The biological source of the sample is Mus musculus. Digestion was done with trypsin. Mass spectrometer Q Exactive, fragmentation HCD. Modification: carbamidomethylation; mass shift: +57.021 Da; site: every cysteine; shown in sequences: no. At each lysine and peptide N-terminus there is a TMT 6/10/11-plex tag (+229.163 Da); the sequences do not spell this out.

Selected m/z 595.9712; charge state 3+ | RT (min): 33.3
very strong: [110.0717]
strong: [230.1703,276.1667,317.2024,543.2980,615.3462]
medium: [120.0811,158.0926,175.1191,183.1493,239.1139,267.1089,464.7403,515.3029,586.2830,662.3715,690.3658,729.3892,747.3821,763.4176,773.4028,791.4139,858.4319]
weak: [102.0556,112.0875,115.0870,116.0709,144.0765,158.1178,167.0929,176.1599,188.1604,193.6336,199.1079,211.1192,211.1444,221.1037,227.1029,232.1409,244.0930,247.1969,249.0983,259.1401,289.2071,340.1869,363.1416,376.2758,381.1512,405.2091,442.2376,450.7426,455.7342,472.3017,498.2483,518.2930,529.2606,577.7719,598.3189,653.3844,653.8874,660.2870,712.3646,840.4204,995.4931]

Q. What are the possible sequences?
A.
#1 SPEFTHENPLETR [high]

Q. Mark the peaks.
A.
| m/z | ion |
|---|---|
| 175.1191 | y1 |
| 276.1667 | y2 |
| 405.2091 | y3 |
| 518.2930 | y4 |
| 615.3462 | y5 |
| 729.3892 | y6 |
| 858.4319 | y7 |
| 995.4931 | y8 |
| 498.2483 | y8^2 |
| 317.2024 | b1 |
| 543.2980 | b3 |
| 690.3658 | b4 |
| 791.4139 | b5 |
| 464.7403 | b6^2 |
| 529.2606 | b7^2 |
| 586.2830 | b8^2 |
| 158.0926 | y1-NH3 |
| 259.1401 | y2-NH3 |
| 598.3189 | y5-NH3 |
| 712.3646 | y6-NH3 |
| 840.4204 | y7-H2O |
| 773.4028 | b5-H2O |
| 455.7342 | b6-H2O^2 |
| 577.7719 | b8-NH3^2 |
| 289.2071 | a1 |
| 515.3029 | a3 |
| 662.3715 | a4 |
| 763.4176 | a5 |
| 183.1493 | internal PL-CO |
| 199.1079 | internal PE-CO |
| 211.1192 | internal TH-CO |
| 211.1444 | internal PL |
| 221.1037 | internal TH-H2O |
| 227.1029 | internal PE |
| 239.1139 | internal TH |
| 244.0930 | internal EN |
| 249.0983 | internal HE-H2O |
| 267.1089 | internal HE |
| 340.1869 | internal PLE |
| 363.1416 | internal HEN-H2O |
| 381.1512 | internal HEN |
| 102.0556 | immonium E |
| 110.0717 | immonium H |
| 112.0875 | immonium R-NH3 |
| 120.0811 | immonium F |
| 230.1703 | cleaved tag |

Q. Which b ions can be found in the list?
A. b1, b3, b4, b5, b6, b7 and b8.

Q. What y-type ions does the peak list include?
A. y1, y2, y3, y4, y5, y6, y7 and y8.